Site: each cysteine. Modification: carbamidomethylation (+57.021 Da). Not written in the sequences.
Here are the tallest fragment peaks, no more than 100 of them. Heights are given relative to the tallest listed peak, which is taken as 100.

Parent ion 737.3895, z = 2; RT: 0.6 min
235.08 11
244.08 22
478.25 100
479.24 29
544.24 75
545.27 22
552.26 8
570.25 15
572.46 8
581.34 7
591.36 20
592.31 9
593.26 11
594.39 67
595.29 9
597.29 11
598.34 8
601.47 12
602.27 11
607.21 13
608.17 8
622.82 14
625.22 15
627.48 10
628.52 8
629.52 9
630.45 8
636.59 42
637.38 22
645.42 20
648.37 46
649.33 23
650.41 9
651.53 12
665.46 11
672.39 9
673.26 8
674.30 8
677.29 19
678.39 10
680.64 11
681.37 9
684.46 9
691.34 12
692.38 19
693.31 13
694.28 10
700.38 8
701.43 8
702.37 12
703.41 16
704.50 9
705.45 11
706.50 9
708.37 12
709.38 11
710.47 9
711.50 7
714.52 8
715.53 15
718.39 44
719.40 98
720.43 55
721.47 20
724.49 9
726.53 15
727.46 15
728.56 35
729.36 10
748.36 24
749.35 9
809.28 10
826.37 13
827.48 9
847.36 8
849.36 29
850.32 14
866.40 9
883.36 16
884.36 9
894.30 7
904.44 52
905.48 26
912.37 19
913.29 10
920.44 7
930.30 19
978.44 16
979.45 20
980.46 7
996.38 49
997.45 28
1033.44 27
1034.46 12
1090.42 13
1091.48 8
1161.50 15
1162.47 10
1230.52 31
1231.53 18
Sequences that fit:
1. LAQQEGQAGIPHPK [0.99]
Modifications: none; Chemical formula: C64H104N20O20; Intensity explained: 47%; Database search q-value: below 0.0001; Precursor neutral mass: 1472.764 Da; Stretches of unproven order: L1-A2, P11-H12, P13-K14
Fragment ions:
- 244.08: y2+
- 478.25: y4+
- 479.24: y4+ isotope
- 552.26: b5-H2O+
- 570.25: b5+
- 581.34: y11++
- 591.36: y5+
- 592.31: y5+ isotope
- 645.42: y12++
- 648.37: y6+
- 649.33: y6+ isotope
- 702.37: y7-NH3+
- 719.40: y7+
- 720.43: y7+ isotope
- 728.56: prec-H2O++
- 809.28: b8-NH3+
- 826.37: b8+
- 827.48: b8+ isotope
- 847.36: y8+
- 883.36: b9+
- 884.36: b9+ isotope
- 904.44: y9+
- 905.48: y9+ isotope
- 978.44: b10-H2O+
- 979.45: b10-NH3+
- 980.46: b10-NH3+ isotope
- 996.38: b10+
- 997.45: b10+ isotope
- 1033.44: y10+
- 1034.46: y10+ isotope
- 1161.50: y11+
- 1162.47: y11+ isotope
- 1230.52: b12+
- 1231.53: b12+ isotope

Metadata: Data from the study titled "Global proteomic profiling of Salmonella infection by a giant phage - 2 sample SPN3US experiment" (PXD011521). The digesting enzyme was trypsin. The data come from LTQ Orbitrap Velos. Expect fragment mass errors of up to 0.5 m/z.